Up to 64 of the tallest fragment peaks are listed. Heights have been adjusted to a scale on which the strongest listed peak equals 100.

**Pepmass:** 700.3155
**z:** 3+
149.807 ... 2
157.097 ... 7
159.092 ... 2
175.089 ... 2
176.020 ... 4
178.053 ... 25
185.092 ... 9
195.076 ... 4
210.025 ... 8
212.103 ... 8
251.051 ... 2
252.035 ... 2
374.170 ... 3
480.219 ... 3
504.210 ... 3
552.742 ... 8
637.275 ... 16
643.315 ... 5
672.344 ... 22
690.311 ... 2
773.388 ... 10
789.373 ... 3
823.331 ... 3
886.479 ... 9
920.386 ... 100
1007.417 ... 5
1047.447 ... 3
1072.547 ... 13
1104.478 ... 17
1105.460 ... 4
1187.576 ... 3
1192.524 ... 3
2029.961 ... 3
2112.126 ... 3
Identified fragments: 157.097 -> int SP-CO, 185.092 -> int SP, 212.103 -> b(3)-H2O, 504.210 -> y(8)²⁺, 552.742 -> y(9)²⁺, 637.275 -> y(5), 690.311 -> b(7)-H2O, 789.373 -> b(8)-H2O, 823.331 -> y(6), 920.386 -> y(7), 1007.417 -> y(8), 1104.478 -> y(9)
Rank 1: AGTYTVDVTSPSPE[Carbamidomethyl]NC[Carbamidomethyl]TSR, 40%

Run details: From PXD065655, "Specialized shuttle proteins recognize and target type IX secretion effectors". Source species: Flavobacterium johnsoniae. Recorded for this sample: strain: CJ1827 (streptomycin-resistant derivative of ATCC 17061); material: cell lysate; medium: Casitone Yeast Extract (CYE); extract: anti-GFP co-immunoprecipitation after DSSO cross-linking. The digestion used trypsin. Tandem mass spectra were obtained on Q Exactive Plus. Charge deconvolution was applied to those fragments whose charge was readable.